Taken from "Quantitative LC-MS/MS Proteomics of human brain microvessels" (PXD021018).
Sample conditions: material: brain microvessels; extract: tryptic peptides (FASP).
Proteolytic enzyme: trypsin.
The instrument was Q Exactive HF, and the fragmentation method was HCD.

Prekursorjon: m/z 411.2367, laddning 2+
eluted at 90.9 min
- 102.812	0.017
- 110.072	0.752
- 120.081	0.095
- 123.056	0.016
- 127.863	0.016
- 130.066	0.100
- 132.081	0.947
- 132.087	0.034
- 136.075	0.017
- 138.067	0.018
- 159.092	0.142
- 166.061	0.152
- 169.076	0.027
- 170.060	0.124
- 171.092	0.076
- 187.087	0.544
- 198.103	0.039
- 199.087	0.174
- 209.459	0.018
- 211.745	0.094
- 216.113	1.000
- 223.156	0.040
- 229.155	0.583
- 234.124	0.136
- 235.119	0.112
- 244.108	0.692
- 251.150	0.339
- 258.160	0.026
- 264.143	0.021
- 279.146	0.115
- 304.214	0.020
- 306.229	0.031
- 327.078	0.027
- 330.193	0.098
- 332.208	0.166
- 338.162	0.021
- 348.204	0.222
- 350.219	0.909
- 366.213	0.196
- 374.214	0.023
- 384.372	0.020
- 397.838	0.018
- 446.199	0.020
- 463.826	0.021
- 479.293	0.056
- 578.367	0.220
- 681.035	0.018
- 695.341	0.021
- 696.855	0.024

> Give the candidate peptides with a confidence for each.
* GWVIHPL, probability 0.95

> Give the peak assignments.
216.113: a2
350.219: int. VIH
110.072: immonium H
244.108: b2
229.155: y2
251.150: int. IH
348.204: y3-H2O
578.367: y5
366.213: y3
159.092: immonium W
235.119: int. HP
479.293: y4
223.156: int. IH-CO

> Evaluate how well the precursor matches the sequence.
The deviation from the calculated m/z of 411.2371 is -0.9 ppm.

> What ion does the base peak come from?
m/z 216.113 is due to a2, that is, the first 2 residues (GW), charge 1+, minus CO.